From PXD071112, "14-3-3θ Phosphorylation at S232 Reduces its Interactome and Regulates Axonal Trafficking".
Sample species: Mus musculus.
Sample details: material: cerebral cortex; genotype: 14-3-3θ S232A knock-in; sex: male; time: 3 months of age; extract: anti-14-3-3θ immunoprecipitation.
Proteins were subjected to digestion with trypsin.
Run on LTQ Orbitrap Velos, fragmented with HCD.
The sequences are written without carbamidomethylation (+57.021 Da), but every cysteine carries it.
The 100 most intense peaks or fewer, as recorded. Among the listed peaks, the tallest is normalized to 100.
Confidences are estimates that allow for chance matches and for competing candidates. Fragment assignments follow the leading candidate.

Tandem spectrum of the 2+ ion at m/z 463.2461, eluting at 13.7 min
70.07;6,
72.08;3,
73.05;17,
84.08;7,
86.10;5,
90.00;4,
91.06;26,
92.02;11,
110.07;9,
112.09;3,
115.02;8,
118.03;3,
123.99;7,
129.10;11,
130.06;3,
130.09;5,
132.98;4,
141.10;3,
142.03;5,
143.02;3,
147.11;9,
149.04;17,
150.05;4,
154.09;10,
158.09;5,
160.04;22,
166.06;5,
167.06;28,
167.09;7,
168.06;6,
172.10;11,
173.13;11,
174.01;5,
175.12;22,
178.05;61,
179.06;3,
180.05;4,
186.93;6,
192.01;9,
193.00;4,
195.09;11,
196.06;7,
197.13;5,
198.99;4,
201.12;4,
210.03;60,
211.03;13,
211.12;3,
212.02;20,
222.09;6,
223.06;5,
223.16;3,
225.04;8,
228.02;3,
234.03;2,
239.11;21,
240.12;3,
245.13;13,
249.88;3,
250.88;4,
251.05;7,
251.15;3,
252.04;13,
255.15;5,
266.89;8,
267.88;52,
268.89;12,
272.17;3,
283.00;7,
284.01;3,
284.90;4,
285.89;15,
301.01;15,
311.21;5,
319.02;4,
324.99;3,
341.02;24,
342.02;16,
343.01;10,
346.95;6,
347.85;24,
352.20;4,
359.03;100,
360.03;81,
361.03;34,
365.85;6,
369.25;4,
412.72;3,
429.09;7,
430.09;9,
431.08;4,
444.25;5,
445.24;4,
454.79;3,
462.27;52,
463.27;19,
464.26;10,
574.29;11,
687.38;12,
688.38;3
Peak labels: 175.12 = y1 +R | 272.17 = y2 +P | 574.29 = y5 +SQS | 687.38 = y6 +L | 412.72 = y7++ +H | 239.11 = b2 +TH | 352.20 = b3 +L | 158.09 = y1-NH3 | 255.15 = y2-NH3 | 211.12 = a2 | 70.07 = immonium P | 86.10 = immonium L/I | 110.07 = immonium H | 112.09 = immonium R-NH3 | 240.12 = b2 13C | 688.38 = y6 13C
Top candidate: THLSQSPR (0.90)
Modified residues: none
Molecular formula: C38H64N14O13
Monoisotopic mass: 924.4777 Da
Mass error: -0.1 ppm
Cleavages seen: 5 of 7
Measured neutral mass: 924.478 Da